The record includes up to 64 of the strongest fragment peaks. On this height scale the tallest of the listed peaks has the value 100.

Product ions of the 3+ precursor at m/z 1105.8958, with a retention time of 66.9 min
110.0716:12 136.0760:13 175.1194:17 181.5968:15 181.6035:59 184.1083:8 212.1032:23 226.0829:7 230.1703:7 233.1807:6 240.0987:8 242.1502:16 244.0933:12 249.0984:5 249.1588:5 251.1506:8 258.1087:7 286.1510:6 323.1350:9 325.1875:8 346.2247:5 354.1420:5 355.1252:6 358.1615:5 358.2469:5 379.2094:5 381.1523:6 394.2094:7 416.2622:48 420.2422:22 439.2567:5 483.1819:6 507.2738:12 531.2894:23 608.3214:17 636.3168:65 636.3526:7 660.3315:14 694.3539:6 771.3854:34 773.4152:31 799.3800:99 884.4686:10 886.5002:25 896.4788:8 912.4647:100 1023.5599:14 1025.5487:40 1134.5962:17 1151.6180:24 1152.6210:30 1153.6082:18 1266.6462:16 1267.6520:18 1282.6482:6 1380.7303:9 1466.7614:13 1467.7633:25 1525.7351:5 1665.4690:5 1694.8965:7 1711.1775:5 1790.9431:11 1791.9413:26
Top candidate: (+304.21)-DSEYLLQENEPNLSLDQHLLEDLQR
P(correct): 99%
Modified residues: a TMTpro tag on the N-terminus
Calculated monoisotopic mass: 3314.6591 Da
Precursor mass error: +1.9 ppm
Explained intensity: 78%
Cleavages seen: 19 of 24
Organism: Mus musculus
Measured neutral mass: 3314.666 Da
Residues whose order the peaks leave open: N9-E10, P11-L13, S14-L15, L23-Q24
Assignments:
- 912.4647: b5
- 799.3800: b4
- 636.3168: b3
- 416.2622: y3
- 1025.5487: b6
- 771.3854: a4
- 773.4152: y6
- 1152.6210: y9+i
- 886.5002: y7
- 1151.6180: y9
- 531.2894: y4
- 212.1032: int PN
- 420.2422: b1
- 1267.6520: y10+i
- 1153.6082: b7
- 175.1194: y1
- 1134.5962: y9-NH3
- 608.3214: a3
- 1266.6462: y10
- 242.1502: int LQ
- 1023.5599: y8
- 660.3315: y5
- 1466.7614: y12
- 136.0760: imm. Y
- 110.0716: imm. H
- 244.0933: int EN
- 507.2738: b2
- 1790.9431: y15
- 884.4686: a5
- 251.1506: int HL
- 240.0987: int QE-H2O
- 184.1083: int PN-CO
- 325.1875: int PNL
- 226.0829: int EN-H2O
- 258.1087: int QE
- 1282.6482: b8
- 381.1523: int DQH
- 286.1510: y2-NH3
- 1525.7351: b10
- 379.2094: int QHL
- 358.1615: int LED

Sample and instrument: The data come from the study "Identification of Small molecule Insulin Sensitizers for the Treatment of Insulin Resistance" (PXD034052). Derived from Mus musculus. Sample conditions: multiplex: pooled TMTpro-16plex channels of mixed experimental conditions. Proteins were cut into peptides with trypsin. Note that the data were acquired on Orbitrap Eclipse with HCD fragmentation.